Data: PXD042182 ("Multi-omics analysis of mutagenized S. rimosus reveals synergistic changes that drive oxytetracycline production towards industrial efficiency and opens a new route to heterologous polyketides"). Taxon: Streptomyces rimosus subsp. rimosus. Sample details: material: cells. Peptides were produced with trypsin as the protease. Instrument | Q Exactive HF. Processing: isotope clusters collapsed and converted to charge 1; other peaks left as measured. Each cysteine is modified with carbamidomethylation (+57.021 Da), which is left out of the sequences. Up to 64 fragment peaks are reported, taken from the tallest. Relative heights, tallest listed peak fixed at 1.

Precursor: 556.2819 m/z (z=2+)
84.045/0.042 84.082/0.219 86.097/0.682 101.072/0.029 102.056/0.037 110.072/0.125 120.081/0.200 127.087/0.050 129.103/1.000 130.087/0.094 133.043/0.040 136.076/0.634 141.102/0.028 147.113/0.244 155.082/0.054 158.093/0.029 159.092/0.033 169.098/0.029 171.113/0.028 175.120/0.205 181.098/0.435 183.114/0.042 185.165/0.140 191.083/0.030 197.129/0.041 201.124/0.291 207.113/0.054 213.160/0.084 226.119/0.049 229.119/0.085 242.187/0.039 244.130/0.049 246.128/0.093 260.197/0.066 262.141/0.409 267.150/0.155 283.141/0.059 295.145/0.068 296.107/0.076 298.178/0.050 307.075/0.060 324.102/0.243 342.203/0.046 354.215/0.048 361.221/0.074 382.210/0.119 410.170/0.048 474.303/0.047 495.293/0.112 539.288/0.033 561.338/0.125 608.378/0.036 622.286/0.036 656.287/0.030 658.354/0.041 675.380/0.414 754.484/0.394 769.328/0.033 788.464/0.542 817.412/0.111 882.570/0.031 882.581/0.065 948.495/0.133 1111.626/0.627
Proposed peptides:
1) YCINSISVR (confident, 99%)
Chemical formula: C47H78N14O15S; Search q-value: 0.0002
Fragment annotation:
86.097: imm L/I
133.043: imm C(cam)
136.076: imm Y
158.093: y1-NH3
175.120: y1
296.107: a2
324.102: b2
361.221: y3
474.303: y4
561.338: y5
658.354: y6-NH3
675.380: y6
788.464: y7
948.495: y8